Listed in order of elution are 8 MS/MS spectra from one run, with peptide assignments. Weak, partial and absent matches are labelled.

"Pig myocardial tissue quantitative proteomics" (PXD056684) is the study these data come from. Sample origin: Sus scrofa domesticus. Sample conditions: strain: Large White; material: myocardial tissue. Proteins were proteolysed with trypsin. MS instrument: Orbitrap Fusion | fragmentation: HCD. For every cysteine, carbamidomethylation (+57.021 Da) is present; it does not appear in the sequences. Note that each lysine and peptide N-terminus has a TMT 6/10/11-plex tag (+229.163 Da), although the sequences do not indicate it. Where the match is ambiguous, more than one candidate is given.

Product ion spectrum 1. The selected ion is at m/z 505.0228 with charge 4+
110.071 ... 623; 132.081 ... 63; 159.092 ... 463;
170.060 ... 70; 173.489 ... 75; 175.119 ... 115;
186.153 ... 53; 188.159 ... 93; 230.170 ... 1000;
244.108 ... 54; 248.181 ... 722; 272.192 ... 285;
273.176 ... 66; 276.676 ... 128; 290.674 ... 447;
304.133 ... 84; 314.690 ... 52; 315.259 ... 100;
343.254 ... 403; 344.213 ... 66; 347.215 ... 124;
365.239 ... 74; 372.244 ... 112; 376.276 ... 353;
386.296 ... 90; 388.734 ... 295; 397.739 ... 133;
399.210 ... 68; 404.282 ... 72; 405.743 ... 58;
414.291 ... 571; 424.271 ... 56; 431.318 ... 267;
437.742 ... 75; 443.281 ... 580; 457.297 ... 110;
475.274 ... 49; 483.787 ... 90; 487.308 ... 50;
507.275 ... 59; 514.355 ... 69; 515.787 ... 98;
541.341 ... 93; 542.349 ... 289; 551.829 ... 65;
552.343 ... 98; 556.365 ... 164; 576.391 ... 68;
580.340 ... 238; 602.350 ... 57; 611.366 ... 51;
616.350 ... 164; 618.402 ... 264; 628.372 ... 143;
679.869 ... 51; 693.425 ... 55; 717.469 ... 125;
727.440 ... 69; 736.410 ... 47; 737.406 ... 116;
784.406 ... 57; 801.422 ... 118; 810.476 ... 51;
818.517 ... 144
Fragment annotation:
230.170,cleaved tag
376.276,y1
628.372,b4
727.440,b5
810.476,b6-CH4SO
Candidate peptides:
1. MPVAVM(+15.99)AESAFNFK at M+1 (prob. 45%)
2. something unlisted (prob. 55%)

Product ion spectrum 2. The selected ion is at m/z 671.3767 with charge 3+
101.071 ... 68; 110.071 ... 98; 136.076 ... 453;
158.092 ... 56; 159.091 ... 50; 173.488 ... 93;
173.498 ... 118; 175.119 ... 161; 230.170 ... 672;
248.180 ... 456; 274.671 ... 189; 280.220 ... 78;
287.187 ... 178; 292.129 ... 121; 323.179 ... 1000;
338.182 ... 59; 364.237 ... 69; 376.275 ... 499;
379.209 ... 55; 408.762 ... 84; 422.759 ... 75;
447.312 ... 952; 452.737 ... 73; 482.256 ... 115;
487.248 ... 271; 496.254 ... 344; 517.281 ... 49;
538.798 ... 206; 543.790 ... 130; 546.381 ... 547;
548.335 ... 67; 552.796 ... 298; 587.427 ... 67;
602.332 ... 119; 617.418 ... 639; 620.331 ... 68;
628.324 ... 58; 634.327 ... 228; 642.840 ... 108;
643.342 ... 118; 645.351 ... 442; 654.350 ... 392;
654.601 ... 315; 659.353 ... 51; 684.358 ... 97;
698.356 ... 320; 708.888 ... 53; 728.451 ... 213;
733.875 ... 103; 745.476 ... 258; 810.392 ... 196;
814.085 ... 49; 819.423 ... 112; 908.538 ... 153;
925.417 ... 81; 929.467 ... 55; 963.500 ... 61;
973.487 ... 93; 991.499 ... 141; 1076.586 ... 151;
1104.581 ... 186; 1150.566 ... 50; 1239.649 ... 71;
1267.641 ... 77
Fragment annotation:
101.071,immonium Q
136.076,immonium Y
230.170,cleaved tag
292.129,internal YQ
323.179,b4++
376.275,y1
447.312,y2
452.737,b7++
487.248,b8-H2O++
496.254,b8++
543.790,b9-H2O++
546.381,y3
552.796,b9++
617.418,y4
628.324,b4-NH3
634.327,b10++
645.351,b4
698.356,b11++
728.451,y5-NH3
733.875,b12++
745.476,y5
908.538,y6
963.500,a8
973.487,b8-H2O
991.499,b8
1076.586,a9
1104.581,b9
1239.649,a10
1267.641,b10
Candidate peptides:
1. RGSN(+0.98)ATSSLYQAVAK (prob. 98%)
Elemental formula: C81[13C]8H148N22[15N]2O28
Monoisotopic mass: 2011.1104 Da

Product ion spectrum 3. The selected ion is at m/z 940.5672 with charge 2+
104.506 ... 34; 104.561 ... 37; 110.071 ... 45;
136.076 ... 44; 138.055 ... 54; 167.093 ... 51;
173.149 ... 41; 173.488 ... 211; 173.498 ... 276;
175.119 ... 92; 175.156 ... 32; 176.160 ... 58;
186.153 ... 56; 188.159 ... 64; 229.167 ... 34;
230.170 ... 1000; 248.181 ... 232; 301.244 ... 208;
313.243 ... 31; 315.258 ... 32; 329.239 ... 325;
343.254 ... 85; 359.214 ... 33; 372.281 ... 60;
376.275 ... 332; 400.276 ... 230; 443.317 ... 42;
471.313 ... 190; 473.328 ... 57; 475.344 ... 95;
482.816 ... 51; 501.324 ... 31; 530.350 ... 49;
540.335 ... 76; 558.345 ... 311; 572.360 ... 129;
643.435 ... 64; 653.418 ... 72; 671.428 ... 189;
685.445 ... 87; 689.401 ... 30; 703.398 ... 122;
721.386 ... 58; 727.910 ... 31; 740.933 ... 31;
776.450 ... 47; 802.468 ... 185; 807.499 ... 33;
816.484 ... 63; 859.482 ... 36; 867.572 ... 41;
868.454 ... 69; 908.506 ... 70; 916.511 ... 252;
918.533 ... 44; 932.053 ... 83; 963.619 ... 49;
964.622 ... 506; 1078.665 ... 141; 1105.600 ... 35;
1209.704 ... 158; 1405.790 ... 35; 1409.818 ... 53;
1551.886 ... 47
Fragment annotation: none
Candidate peptides: not identified

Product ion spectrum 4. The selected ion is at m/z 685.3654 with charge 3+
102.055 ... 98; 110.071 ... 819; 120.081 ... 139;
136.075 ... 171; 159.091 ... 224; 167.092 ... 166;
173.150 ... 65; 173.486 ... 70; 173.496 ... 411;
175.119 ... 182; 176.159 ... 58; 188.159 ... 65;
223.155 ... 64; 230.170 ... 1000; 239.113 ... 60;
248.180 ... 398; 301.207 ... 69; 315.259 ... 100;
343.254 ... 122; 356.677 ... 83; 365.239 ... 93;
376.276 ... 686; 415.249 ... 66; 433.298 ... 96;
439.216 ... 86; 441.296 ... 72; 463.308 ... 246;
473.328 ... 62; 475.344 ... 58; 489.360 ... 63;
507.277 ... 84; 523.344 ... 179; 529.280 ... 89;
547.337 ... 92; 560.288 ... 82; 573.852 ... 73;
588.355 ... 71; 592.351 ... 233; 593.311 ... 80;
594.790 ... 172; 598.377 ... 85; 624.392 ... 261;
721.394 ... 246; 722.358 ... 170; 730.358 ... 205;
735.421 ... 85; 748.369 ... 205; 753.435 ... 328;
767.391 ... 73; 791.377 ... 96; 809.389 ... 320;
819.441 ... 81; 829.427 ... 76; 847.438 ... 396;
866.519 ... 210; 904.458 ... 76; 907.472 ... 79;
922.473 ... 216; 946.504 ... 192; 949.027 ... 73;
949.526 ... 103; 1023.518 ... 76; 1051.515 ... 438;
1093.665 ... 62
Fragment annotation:
102.055,immonium E
110.071,immonium H
120.081,immonium F
136.075,immonium Y
230.170,cleaved tag
301.207,b1
376.276,y1
523.344,y2
593.311,b3
594.790,b8++
624.392,y3
722.358,b4
735.421,y4-H2O
753.435,y4
791.377,b5-H2O
809.389,b5
866.519,y5
904.458,b6-H2O
922.473,b6
1023.518,a7
1051.515,b7
Candidate peptides:
1. AYEESLEHLETFK (prob. 99%)
Elemental formula: C88[13C]8H146N18[15N]2O29
Monoisotopic mass: 2053.0774 Da

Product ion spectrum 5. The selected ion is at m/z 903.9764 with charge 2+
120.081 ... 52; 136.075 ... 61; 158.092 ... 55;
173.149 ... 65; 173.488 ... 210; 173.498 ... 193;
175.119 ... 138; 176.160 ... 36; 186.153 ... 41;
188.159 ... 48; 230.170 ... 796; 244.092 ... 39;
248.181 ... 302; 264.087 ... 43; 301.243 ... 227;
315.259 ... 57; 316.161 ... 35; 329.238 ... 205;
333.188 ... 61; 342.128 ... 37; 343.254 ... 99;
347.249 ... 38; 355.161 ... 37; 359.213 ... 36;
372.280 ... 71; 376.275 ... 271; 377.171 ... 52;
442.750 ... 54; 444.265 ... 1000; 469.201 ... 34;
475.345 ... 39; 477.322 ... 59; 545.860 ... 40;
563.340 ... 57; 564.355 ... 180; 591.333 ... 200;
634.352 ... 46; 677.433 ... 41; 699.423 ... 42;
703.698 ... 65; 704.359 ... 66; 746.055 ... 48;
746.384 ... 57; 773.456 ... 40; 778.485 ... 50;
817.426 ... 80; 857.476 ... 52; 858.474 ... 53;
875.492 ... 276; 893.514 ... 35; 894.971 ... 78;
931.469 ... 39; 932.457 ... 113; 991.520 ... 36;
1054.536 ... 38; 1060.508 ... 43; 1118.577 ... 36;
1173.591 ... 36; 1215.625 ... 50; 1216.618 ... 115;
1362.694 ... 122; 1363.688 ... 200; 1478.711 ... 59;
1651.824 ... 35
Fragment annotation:
120.081,immonium F
158.092,y1-NH3
175.119,y1
230.170,cleaved tag
244.092,internal DQ
301.243,a1
316.161,y3-NH3
329.238,b1
333.188,y3
342.128,internal PQ(+0.98)D
444.265,b2
563.340,a3
591.333,b3
634.352,y6
817.426,b5
857.476,y8-H2O
858.474,y8-NH3
875.492,y8
894.971,parent-H2O++
932.457,b6
1060.508,b7
1173.591,b8
1216.618,y11
1363.688,y12
1478.711,y13
Candidate peptides:
1. VDFPQ(+0.98)DQLSTLTGR (prob. 85%)
2. something unlisted (prob. 15%)
Elemental formula: C76[13C]4H128N19[15N]O27
Monoisotopic mass: 1805.9362 Da

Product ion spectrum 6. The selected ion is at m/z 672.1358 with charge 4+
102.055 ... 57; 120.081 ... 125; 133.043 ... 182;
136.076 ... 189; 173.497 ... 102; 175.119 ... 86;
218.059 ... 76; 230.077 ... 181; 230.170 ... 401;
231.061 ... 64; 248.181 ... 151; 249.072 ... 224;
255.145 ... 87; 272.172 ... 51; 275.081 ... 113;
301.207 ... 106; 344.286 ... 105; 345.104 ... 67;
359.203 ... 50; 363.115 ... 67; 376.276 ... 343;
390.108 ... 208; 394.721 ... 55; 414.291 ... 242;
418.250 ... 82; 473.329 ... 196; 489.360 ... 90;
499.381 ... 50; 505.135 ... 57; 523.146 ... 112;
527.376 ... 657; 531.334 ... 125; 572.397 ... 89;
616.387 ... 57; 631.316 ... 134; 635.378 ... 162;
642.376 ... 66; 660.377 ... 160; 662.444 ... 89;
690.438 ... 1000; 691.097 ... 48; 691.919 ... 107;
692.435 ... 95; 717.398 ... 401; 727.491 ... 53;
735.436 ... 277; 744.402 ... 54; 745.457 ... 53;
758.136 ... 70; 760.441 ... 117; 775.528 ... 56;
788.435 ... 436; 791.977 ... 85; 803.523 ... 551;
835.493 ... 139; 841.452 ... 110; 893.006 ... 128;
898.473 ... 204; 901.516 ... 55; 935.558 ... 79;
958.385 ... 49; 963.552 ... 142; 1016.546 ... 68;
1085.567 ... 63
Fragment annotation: none
Candidate peptides: unidentified

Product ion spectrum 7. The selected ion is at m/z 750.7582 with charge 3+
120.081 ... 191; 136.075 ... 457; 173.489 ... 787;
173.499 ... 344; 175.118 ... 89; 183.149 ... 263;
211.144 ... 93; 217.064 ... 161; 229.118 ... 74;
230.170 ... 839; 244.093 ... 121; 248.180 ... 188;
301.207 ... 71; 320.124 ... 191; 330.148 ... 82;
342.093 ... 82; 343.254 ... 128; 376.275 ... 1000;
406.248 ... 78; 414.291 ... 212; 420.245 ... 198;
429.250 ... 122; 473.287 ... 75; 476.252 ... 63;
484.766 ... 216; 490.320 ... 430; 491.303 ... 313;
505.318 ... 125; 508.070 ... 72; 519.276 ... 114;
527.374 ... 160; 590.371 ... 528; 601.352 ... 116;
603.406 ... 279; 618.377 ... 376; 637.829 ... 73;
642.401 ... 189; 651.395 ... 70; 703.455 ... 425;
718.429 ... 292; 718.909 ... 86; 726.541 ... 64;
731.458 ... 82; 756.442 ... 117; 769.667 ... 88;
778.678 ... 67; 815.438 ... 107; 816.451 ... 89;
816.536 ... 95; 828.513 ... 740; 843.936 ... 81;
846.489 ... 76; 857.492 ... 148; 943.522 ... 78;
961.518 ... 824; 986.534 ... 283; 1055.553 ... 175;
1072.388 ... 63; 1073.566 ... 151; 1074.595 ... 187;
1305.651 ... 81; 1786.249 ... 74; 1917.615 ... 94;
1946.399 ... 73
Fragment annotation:
120.081,immonium F
230.170,cleaved tag
343.254,b1
376.275,y1
406.248,y5-NH3++
473.287,y2-NH3
490.320,b2
601.352,y3-NH3
603.406,b3
618.377,y3
718.429,b4
731.458,y4
828.513,y5
846.489,b5
961.518,b6
1074.595,b7
Candidate peptides:
1. LFLDQDLM(+15.99)SLPIQNK at M+1 (prob. 99%)
Elemental formula: C96[13C]8H171N21[15N]2O29S
Monoisotopic mass: 2248.2543 Da
Protein match: Ferrochelatase (FECH, D0G7F9)

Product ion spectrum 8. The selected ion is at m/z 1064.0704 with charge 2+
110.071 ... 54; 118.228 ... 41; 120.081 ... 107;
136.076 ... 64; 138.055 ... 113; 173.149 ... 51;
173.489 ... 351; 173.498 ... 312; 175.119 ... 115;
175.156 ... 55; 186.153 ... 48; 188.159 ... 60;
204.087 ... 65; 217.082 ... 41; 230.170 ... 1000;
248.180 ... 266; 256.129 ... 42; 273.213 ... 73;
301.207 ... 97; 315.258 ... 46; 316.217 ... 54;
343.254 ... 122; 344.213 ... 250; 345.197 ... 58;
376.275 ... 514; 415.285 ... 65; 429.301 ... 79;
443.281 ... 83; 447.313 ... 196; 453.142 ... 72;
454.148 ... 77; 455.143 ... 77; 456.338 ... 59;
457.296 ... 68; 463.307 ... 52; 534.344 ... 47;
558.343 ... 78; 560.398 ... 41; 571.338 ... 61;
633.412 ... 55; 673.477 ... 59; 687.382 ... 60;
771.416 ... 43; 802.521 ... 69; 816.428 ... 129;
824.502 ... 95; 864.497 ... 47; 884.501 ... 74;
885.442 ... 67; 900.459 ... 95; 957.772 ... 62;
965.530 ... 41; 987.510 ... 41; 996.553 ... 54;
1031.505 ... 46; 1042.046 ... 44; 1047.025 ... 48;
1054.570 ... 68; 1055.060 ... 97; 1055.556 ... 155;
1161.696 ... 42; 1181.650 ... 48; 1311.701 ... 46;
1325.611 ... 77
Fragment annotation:
230.170,cleaved tag
316.217,a1
344.213,b1
376.275,y1
429.301,a2
447.313,y2
457.296,b2
558.343,b3
560.398,y3
673.477,y4
687.382,b4
802.521,y5
816.428,b5
1055.060,parent-H2O++
1055.556,parent-NH3++
1311.701,y10
1325.611,b10
Candidate peptides:
1. NLTEEMAGLDEIIAK, carrying a sodium ion in place of a proton (+21.982 Da) at an undetermined site (prob. 90%)